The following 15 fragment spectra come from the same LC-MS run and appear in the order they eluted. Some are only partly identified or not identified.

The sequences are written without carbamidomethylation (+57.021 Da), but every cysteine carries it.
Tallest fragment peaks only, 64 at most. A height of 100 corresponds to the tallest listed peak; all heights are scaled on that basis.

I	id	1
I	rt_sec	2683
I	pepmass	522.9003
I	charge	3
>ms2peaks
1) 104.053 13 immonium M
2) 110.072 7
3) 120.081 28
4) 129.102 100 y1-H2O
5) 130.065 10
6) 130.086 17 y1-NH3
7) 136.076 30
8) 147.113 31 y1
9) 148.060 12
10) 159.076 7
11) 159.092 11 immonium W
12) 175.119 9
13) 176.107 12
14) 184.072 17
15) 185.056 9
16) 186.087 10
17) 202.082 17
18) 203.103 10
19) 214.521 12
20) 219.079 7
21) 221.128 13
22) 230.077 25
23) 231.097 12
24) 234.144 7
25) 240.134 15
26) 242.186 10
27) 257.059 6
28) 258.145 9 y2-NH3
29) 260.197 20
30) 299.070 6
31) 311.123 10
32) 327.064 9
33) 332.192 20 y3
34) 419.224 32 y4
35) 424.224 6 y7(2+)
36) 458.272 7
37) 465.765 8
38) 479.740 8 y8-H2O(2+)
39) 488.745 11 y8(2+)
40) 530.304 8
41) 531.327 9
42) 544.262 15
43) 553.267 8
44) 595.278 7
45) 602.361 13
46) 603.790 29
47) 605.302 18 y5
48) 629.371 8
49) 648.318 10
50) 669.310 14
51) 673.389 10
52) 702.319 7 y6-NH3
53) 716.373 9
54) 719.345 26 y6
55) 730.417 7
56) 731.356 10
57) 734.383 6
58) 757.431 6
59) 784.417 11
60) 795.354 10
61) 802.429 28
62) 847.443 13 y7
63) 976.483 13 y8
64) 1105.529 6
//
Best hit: N(deam)QMTDEKNWSGQK (confidence 65%) / NQ(deam)MTDEKNWSGQK (confidence 25%)

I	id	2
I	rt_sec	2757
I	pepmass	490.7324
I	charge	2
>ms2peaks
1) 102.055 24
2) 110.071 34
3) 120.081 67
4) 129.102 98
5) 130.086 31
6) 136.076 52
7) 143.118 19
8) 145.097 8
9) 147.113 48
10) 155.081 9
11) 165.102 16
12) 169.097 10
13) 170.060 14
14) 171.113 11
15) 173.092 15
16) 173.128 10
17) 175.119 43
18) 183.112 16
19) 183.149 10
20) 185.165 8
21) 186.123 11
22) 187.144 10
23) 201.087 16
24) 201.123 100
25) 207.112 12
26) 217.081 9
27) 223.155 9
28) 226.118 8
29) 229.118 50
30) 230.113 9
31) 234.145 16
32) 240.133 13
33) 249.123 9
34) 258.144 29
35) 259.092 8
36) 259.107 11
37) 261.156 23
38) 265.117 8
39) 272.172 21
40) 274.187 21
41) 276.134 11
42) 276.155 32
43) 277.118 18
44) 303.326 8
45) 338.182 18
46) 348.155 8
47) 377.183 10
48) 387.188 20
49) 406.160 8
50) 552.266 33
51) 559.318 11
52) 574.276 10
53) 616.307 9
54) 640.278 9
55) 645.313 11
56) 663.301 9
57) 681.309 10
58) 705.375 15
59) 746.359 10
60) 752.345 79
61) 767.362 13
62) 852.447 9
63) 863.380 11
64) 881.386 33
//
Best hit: unidentified

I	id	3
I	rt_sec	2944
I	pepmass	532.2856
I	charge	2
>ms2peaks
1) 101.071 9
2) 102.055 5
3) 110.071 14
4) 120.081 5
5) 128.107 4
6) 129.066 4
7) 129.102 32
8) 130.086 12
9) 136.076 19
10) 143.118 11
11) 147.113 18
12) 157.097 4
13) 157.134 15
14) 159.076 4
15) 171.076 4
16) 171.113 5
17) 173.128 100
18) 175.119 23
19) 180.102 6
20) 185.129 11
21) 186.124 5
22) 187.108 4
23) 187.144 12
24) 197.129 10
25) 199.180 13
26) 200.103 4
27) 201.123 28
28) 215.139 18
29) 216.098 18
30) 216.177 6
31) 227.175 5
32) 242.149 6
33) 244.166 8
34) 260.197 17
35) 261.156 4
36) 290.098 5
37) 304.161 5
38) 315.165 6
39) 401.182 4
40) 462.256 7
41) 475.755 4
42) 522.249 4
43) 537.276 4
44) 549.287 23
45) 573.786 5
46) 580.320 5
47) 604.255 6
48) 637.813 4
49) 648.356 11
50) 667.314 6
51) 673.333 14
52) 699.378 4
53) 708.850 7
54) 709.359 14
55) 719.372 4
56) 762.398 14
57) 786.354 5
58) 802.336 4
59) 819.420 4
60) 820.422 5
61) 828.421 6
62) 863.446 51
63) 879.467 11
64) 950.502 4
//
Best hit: no reliable match

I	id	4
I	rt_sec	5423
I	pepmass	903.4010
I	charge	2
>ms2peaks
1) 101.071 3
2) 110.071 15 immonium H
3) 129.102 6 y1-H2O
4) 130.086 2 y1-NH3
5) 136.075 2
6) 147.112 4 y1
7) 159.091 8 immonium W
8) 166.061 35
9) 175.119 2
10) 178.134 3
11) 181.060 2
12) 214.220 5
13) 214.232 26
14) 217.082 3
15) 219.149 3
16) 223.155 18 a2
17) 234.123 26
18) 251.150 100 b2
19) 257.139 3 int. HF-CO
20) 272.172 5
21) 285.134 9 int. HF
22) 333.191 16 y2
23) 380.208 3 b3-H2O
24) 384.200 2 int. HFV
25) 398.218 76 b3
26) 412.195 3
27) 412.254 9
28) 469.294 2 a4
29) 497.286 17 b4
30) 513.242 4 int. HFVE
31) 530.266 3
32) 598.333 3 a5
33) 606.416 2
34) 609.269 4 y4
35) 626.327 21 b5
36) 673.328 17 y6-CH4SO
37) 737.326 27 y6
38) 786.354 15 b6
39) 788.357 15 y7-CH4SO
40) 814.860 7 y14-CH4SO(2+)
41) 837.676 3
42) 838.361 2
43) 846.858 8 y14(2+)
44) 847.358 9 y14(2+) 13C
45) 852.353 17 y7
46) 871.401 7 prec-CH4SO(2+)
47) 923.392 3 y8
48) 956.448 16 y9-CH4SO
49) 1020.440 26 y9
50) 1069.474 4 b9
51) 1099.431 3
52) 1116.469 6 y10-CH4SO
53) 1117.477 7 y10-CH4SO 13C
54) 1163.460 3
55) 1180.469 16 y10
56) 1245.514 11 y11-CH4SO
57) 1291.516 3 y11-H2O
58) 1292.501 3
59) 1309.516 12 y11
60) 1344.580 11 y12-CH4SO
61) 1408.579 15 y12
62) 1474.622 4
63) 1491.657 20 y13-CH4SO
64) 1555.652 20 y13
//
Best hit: IHFVECPAN(deam)GAM(ox)EWK (confidence 99%)
Modified residues: deamidation on N9 and oxidation on M12 | Precursor mass error: -2.1 ppm | Share of listed intensity explained: 80%

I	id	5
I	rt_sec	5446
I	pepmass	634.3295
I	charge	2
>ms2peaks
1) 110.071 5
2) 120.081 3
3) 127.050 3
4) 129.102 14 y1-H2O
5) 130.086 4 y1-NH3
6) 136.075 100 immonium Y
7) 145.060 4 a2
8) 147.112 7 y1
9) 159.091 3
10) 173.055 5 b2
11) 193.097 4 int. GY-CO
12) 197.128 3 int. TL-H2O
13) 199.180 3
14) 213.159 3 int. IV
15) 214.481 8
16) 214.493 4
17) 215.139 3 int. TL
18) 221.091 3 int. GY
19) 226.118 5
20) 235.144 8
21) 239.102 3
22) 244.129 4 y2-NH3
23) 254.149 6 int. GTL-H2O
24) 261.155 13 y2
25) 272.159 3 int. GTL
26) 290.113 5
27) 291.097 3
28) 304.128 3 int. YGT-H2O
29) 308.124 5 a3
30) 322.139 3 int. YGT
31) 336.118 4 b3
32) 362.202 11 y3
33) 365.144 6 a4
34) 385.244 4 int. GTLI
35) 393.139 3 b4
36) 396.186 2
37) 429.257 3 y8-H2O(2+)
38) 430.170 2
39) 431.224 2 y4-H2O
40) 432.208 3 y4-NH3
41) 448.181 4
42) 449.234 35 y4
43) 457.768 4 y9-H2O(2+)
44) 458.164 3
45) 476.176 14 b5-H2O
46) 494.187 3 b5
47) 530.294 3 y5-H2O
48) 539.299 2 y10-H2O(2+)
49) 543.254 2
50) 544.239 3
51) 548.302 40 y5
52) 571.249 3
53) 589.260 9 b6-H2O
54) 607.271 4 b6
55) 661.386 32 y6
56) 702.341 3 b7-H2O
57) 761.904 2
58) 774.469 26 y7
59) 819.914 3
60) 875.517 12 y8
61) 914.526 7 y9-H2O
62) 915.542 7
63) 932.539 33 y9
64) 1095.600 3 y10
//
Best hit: N(deam)GYGTLIVSTNK (confidence 99%)
Modified residues: deamidation on N1 | Precursor mass error: -0.9 ppm | Share of listed intensity explained: 84%

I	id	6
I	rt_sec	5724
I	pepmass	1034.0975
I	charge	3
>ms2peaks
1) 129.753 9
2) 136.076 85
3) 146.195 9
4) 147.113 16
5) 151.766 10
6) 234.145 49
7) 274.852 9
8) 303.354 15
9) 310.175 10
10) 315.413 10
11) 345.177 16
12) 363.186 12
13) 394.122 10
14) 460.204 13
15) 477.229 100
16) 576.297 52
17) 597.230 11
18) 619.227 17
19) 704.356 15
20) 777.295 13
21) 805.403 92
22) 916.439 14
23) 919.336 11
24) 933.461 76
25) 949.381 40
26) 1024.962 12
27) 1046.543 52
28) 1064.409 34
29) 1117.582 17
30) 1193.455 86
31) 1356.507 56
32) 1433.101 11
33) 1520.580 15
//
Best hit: unknown

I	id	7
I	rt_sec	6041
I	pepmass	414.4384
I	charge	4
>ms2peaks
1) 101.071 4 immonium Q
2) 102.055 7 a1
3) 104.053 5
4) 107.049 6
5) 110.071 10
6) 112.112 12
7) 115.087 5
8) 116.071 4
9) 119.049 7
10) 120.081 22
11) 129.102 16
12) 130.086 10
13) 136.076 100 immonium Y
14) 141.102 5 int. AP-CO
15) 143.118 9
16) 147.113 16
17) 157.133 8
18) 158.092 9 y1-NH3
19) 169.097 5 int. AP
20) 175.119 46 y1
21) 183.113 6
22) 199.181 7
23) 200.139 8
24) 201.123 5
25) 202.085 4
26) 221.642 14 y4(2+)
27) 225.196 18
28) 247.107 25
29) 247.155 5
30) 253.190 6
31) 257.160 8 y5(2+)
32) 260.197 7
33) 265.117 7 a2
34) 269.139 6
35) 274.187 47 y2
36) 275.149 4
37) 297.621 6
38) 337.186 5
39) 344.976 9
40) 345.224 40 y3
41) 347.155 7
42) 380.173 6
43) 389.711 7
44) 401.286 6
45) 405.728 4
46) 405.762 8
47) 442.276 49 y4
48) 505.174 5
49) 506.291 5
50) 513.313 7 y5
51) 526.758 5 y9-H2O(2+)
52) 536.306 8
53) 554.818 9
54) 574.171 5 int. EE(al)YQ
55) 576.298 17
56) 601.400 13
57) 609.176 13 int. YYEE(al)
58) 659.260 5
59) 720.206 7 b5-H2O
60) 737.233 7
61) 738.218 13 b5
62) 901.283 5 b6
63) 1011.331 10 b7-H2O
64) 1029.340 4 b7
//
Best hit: EYYEEYQIAPAVR + an aluminium ion in place of three protons (+23.958 Da) (site open) (confidence 90%)

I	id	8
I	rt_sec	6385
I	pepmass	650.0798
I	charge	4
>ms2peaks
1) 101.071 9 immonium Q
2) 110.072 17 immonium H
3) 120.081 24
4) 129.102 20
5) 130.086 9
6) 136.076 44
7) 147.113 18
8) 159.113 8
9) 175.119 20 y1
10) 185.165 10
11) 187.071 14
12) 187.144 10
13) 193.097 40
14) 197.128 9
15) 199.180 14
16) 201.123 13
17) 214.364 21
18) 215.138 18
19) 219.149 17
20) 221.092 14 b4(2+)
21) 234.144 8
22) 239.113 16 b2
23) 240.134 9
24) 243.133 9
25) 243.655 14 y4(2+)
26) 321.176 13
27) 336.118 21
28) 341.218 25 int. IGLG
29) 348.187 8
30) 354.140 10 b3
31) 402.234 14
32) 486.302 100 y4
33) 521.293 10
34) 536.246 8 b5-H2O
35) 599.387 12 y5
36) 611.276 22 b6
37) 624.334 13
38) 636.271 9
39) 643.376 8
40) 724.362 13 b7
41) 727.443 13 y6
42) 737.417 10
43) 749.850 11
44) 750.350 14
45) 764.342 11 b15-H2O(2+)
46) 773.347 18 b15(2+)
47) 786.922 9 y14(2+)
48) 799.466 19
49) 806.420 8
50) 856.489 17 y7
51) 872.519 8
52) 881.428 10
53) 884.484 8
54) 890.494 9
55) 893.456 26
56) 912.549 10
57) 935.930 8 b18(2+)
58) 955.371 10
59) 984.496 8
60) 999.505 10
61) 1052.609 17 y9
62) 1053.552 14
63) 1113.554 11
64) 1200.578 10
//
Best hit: THDSIGLGEDGPTHQPVEQIPTLR (confidence 99%)
Modified residues: none | Precursor mass error: +0.8 ppm | Share of listed intensity explained: 38% | Termini: one end was not made by the enzyme

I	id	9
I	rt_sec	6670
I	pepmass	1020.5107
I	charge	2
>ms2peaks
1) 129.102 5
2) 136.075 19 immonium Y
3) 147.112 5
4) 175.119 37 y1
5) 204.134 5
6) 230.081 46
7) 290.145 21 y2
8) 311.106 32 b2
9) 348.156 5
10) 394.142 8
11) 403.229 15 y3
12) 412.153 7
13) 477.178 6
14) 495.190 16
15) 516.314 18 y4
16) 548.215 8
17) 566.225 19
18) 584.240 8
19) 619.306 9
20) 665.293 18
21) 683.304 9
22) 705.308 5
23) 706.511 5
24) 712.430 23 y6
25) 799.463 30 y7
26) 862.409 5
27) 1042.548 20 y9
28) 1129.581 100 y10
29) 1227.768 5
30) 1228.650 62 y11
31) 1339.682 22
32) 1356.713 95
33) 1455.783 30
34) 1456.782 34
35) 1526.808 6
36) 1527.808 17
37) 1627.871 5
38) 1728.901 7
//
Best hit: YM(ox)LEAVSVSNESPVLLDR at M+2 (confidence 99%)
Modified residues: oxidation on M2 | Share of listed intensity explained: 48%

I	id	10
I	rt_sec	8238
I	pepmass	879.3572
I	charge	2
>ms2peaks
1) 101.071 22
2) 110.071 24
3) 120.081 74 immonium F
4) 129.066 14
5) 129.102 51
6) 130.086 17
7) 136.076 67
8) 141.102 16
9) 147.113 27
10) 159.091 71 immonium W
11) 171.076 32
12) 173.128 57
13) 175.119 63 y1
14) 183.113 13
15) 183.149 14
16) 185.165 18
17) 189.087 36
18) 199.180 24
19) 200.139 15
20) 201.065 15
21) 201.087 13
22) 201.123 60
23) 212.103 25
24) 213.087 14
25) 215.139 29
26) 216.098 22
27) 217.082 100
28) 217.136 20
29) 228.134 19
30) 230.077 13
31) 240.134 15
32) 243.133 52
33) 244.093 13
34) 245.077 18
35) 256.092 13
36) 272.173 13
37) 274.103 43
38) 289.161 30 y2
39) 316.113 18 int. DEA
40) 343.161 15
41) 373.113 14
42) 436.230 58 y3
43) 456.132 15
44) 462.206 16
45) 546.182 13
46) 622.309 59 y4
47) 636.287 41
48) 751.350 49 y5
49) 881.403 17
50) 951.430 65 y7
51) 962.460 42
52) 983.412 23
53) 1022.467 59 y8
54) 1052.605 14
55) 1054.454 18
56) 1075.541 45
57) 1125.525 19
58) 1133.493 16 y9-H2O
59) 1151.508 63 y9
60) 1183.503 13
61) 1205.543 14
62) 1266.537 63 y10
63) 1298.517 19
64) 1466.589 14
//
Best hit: MDGWDEAAEEWFNR at M+2 (confidence 99%)
Modified residues: none | Share of listed intensity explained: 35%

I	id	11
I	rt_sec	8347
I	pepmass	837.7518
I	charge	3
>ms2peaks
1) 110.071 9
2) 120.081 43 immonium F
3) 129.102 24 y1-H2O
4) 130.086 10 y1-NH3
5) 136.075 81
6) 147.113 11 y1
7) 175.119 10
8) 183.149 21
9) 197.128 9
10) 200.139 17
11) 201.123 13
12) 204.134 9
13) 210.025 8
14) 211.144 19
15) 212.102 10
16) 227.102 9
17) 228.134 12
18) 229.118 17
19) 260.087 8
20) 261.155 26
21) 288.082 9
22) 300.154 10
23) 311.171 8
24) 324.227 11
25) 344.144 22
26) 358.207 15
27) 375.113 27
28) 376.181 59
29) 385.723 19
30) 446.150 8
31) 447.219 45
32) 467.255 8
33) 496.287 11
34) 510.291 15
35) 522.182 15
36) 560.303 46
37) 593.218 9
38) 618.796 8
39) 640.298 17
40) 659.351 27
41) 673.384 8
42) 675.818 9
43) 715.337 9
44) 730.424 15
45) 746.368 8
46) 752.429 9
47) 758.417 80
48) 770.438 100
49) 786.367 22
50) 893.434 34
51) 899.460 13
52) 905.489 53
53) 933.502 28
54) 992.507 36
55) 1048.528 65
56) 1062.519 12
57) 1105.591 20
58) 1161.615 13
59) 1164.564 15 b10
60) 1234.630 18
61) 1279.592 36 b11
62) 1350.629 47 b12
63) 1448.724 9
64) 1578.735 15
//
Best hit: IAPIFFNTMEDAGALPIEMDVSK at M+2 (confidence 35%) / something else (confidence 65%)

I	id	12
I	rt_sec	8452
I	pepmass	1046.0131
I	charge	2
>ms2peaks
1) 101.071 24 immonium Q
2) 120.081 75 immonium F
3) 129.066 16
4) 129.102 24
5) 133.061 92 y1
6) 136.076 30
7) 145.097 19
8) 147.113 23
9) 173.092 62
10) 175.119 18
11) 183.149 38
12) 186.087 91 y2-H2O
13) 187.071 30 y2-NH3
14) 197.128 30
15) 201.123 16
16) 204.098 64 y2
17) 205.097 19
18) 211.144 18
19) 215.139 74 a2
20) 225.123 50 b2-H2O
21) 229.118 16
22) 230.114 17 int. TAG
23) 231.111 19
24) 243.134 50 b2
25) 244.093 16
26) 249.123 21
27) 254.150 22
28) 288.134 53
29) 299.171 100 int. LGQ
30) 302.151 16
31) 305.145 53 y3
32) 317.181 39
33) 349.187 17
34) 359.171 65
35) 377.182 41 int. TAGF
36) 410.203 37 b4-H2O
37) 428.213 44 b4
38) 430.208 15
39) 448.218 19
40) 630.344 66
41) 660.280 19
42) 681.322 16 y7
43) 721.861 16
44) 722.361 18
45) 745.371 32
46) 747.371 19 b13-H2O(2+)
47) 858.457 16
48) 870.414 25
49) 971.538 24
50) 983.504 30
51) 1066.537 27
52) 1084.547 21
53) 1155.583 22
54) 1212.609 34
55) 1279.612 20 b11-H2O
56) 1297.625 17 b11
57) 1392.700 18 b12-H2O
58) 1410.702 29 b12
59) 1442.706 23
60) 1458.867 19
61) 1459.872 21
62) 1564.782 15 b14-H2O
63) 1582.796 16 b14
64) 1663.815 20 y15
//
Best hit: ELGQPIIM(ox)HDFLTAGFTAN (confidence 90%)
Modified residues: oxidation on M8 | Precursor mass error: -1.3 ppm | Share of listed intensity explained: 49% | Termini: one end was not made by the enzyme

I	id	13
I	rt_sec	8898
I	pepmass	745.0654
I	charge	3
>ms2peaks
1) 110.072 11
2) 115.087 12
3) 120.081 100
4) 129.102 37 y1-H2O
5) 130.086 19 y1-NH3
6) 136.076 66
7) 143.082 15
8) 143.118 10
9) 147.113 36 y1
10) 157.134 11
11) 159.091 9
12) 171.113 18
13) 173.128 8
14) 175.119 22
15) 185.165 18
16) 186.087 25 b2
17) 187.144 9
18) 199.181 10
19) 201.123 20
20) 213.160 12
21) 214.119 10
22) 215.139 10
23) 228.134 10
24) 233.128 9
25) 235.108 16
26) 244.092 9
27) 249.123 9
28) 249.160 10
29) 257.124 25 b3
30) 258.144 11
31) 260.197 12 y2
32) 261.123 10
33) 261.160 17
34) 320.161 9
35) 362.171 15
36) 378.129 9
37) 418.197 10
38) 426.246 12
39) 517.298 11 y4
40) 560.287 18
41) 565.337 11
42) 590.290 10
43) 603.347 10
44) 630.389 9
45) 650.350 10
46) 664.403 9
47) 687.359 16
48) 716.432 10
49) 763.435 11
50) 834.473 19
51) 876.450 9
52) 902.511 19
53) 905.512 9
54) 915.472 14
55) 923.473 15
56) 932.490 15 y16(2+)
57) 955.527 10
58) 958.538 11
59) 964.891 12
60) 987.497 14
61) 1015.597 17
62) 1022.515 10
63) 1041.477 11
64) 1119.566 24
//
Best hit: ANALISNSLTPQLLELEQIK with a potassium ion in place of a proton (+37.956 Da) (unlocalised) (confidence 40%) / something else (confidence 60%)

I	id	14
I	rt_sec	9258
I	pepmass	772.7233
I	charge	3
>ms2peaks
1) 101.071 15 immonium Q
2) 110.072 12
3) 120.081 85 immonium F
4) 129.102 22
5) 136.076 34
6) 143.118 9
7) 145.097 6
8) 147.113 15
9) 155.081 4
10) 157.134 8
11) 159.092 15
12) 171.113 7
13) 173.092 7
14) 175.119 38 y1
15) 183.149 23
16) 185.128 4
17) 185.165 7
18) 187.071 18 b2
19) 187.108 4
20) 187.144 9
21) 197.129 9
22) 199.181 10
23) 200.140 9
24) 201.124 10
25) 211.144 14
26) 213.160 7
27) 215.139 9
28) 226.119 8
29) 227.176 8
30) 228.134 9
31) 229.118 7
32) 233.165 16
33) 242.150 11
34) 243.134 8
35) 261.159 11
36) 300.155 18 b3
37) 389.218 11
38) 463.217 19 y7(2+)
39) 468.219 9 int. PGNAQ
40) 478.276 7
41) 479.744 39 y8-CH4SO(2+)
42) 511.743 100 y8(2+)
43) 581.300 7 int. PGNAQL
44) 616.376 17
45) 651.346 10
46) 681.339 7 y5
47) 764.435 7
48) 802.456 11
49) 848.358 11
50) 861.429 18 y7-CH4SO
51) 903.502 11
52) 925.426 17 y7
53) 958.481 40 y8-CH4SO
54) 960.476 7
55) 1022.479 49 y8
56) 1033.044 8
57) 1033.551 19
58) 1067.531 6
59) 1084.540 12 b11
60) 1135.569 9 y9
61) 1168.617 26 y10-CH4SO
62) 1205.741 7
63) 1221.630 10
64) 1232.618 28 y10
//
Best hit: GELFGPGNAQLPLPPM(ox)LMFDR (confidence 80%) / GELFGPGNAQLPLPPMLM(ox)FDR (confidence 5%) / something else (confidence 15%)
Same sequence; the site is what is uncertain.

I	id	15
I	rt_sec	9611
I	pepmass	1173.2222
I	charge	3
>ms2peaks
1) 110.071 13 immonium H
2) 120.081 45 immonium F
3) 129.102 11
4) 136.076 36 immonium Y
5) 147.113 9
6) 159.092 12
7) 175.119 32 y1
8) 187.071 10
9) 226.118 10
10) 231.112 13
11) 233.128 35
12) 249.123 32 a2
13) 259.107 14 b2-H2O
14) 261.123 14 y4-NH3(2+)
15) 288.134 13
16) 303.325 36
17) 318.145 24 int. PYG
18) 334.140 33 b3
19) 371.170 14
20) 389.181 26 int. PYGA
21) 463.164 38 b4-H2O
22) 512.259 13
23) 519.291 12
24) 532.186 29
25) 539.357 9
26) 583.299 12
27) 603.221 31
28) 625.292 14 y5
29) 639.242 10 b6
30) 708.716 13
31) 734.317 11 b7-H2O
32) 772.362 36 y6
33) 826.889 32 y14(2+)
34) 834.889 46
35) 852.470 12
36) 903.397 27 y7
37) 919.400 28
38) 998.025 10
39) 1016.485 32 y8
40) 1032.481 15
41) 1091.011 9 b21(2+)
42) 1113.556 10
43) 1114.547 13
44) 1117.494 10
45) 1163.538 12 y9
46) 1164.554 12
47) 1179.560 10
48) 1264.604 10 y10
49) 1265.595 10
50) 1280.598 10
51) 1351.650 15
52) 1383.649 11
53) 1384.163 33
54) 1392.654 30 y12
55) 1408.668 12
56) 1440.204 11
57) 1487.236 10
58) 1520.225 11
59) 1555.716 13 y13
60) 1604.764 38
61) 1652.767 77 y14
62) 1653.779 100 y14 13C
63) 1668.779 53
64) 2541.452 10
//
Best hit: EFGM(ox)SAIMN(deam)GIALHGGFIPYGATFLMFSEYAR at M+2 (confidence 90%)
Modified residues: oxidation on M4 and deamidation on N9 | Share of listed intensity explained: 52%

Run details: Experimental condition: organism: microbial mat metagenome (Epsilon- and Gammaproteobacteria); material: filamentous microbial biofilm; setting: shallow-water marine gas vent, about 3 m depth; extract: total protein, Laemmli buffer and urea, in-gel trypsin digest; method: label-free nanoLC-MS/MS, C18, Q Exactive HF, data-dependent acquisition. Enzyme used for proteolysis: trypsin.